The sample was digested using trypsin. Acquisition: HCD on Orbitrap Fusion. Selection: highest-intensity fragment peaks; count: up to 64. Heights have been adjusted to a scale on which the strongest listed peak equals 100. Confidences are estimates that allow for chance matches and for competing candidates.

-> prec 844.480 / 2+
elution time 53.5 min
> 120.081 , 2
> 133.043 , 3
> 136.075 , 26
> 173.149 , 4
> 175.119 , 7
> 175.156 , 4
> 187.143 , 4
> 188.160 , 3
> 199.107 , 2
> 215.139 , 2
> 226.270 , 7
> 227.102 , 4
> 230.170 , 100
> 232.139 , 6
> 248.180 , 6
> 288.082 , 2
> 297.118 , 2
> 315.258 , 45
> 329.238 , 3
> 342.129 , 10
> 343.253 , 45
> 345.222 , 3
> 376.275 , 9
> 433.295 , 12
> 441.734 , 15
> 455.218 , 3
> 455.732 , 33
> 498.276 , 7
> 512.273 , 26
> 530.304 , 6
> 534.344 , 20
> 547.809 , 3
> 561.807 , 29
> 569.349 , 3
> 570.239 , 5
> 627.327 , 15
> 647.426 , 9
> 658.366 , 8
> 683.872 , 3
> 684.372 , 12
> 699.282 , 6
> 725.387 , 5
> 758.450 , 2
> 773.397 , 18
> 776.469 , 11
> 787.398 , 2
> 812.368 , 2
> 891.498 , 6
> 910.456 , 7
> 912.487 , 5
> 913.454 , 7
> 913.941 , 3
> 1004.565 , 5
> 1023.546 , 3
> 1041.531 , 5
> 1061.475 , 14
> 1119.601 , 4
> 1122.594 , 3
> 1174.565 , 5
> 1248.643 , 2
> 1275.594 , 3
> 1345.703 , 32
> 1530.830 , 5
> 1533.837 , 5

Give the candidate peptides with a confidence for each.
  [TMT6plex]-IPEDLDEITGK[TMT6plex] - confident

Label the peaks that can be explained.
* 230.170 = cleaved tag
* 315.258 = a1
* 342.129 = internal PED
* 343.253 = b1
* 376.275 = y1
* 433.295 = y2
* 534.344 = y3
* 569.349 = b3
* 570.239 = internal PEDLD
* 647.426 = y4
* 684.372 = b4
* 699.282 = internal PEDLDE
* 758.450 = y5-H2O
* 776.469 = y5
* 891.498 = y6
* 912.487 = b6
* 1004.565 = y7
* 1041.531 = b7
* 1119.601 = y8
* 1248.643 = y9
* 1345.703 = y10

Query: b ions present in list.
b1, b3, b4, b6 and b7.